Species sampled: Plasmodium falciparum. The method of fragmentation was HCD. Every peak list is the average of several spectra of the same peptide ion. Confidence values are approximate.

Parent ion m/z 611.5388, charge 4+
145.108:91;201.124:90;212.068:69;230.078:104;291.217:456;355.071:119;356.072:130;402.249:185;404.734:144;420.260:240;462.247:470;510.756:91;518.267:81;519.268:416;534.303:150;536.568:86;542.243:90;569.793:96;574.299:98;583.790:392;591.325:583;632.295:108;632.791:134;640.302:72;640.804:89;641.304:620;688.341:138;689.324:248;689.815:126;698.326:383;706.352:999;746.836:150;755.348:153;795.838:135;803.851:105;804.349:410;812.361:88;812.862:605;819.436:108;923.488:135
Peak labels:
mz,ion
291.217,y1
420.260,y2
534.303,y3
591.325,y4
706.352,y5
819.436,y6
404.734,b4^2
923.488,b5
462.247,b5^2
519.268,b6^2
583.790,b7^2
641.304,b8^2
698.326,b9^2
755.348,b10^2
812.862,b11^2
402.249,y2-H2O
574.299,y4-NH3
688.341,y5-H2O
689.324,y5-NH3
510.756,b6-NH3^2
632.295,b8-H2O^2
632.791,b8-NH3^2
689.815,b9-NH3^2
746.836,b10-NH3^2
803.851,b11-H2O^2
804.349,b11-NH3^2
230.078,internal-ND
145.108,tag ion
Sequence: [iTRAQ4plex]-YK[iTRAQ4plex]NNDNEDNNDIDGNEK[iTRAQ4plex]
Assignment confidence: confident, 99%
Also possible: nothing close
Modified residues: an iTRAQ 4-plex tag on the N-terminus, an iTRAQ 4-plex tag on K2 and an iTRAQ 4-plex tag on K17
Formula: C91[13C]9H155N28[15N]3O40
Monoisotopic mass: 2442.1261 Da
Share of listed intensity explained: 87%
Order not shown by the fragments: Y1-N4